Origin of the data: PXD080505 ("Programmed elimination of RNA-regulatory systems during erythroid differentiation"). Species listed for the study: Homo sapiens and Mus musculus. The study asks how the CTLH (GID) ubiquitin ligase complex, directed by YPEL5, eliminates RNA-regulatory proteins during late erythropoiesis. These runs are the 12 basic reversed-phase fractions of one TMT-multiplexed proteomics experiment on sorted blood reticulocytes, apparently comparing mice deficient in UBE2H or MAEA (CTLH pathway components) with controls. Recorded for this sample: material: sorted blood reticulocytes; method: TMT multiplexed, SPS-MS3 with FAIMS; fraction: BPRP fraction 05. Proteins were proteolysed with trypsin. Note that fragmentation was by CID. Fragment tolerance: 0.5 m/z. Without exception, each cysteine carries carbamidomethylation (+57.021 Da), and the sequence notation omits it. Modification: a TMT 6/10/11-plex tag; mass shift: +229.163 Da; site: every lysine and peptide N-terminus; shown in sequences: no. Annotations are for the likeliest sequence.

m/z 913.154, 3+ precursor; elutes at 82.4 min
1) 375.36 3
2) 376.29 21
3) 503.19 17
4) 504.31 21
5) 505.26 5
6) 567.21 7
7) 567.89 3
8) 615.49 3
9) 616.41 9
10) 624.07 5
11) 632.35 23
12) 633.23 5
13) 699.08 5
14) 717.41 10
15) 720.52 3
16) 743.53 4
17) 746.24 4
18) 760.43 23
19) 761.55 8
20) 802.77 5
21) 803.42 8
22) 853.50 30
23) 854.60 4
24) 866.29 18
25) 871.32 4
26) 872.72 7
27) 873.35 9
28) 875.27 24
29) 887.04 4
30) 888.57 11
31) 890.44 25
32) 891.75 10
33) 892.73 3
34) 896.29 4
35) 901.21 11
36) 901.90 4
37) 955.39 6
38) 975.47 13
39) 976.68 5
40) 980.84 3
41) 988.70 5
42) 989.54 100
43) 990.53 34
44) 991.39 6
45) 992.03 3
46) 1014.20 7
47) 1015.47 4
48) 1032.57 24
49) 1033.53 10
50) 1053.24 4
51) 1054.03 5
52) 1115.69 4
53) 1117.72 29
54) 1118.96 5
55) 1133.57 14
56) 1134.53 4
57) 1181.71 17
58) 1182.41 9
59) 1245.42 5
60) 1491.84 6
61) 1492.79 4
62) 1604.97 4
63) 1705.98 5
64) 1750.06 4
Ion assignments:
ion	m/z
y1	376.29
y2	504.31
y3	632.35
y4	760.43
y5	888.57
y6	975.47
y7	1032.57
y8	1133.57
y8^2	567.21
y9^2	624.07
y13^2	875.27
b6	890.44
b11	1491.84
b12^2	803.42
b13	1705.98
b13^2	853.50
b18^2	1117.72
b19^2	1181.71
y7-NH3	1015.47
b7 or b16^2	989.54
y2 M+1	505.26
y3 M+1	633.23
y4 M+1	761.55
y7 M+1	1033.53
y8 M+1	1134.53
b11 M+1	1492.79
Peptide call: EDVFGLVPFEEITGSQQQQK
ID confidence: near certain, 99%
Molecular formula: C117[13C]8H195N27[15N]2O39; Calculated monoisotopic mass: 2736.4376 Da; Share of listed intensity explained: 64%; Bond coverage: 11 of 19; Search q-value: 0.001; Protein match: BMP-2-inducible protein kinase (Bmp2k, Q91Z96); Residues: 931-950; Order taken from the database: E1-L6, P8-E11